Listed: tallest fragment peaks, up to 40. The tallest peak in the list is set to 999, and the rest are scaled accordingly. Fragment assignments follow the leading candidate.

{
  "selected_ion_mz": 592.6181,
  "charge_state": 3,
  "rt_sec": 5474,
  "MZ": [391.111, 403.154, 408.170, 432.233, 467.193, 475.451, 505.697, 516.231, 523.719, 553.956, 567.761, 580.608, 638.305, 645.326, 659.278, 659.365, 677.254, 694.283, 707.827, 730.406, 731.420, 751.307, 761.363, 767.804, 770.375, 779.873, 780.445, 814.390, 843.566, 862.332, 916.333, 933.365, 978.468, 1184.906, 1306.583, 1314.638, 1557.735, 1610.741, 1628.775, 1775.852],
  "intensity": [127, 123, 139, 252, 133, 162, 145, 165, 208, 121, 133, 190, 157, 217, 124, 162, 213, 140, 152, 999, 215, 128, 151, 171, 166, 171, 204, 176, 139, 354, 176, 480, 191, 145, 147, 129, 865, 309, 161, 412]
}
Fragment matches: 659.37 -> y6, 677.25 -> b6, 730.41 -> y7, 770.38 -> y15-H2O++, 862.33 -> b8, 916.33 -> b9-NH3, 933.37 -> b9, 1557.74 -> y15, 1628.78 -> y16, 1775.85 -> prec
Peptide call: FASFEAQGALANIAVDK with an aluminium ion in place of three protons (+23.958 Da) (unlocalised)
Chance of being right: 40%
Not ruled out: anything else - 60%
Measured neutral mass: 1774.832 Da

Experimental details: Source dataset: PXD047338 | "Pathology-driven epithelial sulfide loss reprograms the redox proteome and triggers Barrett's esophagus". Organism: Homo sapiens. Sample conditions: material: esophageal biopsy. For digestion, trypsin was used. Acquisition instrument: timsTOF Pro 2.